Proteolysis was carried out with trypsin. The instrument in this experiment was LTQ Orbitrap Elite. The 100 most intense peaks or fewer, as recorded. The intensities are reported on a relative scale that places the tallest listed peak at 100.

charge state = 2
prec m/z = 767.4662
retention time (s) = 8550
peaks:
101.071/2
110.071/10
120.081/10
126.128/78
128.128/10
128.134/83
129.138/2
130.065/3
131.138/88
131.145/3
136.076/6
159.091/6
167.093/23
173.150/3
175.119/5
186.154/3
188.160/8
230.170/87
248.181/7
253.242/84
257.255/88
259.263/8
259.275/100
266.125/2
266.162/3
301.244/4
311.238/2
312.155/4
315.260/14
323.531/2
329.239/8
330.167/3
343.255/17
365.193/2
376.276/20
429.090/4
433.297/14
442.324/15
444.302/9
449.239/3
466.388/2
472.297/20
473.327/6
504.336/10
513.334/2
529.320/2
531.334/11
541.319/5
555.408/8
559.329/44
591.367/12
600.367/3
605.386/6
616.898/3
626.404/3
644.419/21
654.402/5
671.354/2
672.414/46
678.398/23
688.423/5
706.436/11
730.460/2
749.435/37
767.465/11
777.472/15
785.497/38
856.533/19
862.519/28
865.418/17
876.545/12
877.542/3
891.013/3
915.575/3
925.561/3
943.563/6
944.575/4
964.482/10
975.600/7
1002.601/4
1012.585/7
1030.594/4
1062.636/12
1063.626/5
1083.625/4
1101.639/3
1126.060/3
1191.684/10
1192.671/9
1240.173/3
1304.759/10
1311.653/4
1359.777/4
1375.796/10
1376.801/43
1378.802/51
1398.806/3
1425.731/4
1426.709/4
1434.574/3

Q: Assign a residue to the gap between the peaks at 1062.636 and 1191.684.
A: The residue matching the gap of 129.048 is glutamate (E), residue mass 129.043.

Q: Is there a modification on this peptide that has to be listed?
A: Yes; a TMT 6/10/11-plex tag on the N-terminus and a TMT 6/10/11-plex tag on K11.

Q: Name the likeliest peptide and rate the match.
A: [+229.1629]-LESIIASSAGK[+229.1629] [very strong]

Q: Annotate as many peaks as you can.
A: 126.128 -> reporter, 128.128 -> reporter, 128.134 -> reporter, 129.138 -> reporter, 131.138 -> reporter, 131.145 -> reporter, 230.170 -> intact tag, 312.155 -> internal ESI-H2O, 315.260 -> a(1)+, 330.167 -> internal ESI, 343.255 -> b(1)+, 376.276 -> y(1)+, 433.297 -> y(2)+, 444.302 -> a(2)+, 472.297 -> b(2)+, 504.336 -> y(3)+, 531.334 -> a(3)+, 541.319 -> b(3)-H2O+, 559.329 -> b(3)+, 591.367 -> y(4)+, 644.419 -> a(4)+, 654.402 -> b(4)-H2O+, 672.414 -> b(4)+, 678.398 -> y(5)+, 749.435 -> y(6)+, 767.465 -> precursor++, 785.497 -> b(5)+, 856.533 -> b(6)+, 862.519 -> y(7)+, 915.575 -> a(7)+, 925.561 -> b(7)-H2O+, 943.563 -> b(7)+, 975.600 -> y(8)+, 1002.601 -> a(8)+, 1012.585 -> b(8)-H2O+, 1030.594 -> b(8)+, 1062.636 -> y(9)+, 1083.625 -> b(9)-H2O+, 1101.639 -> b(9)+, 1191.684 -> y(10)+

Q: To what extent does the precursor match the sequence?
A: Taking 767.4663 as the calculated m/z, the error equals -0.1 ppm.

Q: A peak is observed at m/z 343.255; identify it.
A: m/z 343.255 represents b(1)+, namely the first residue (L), charge 1+.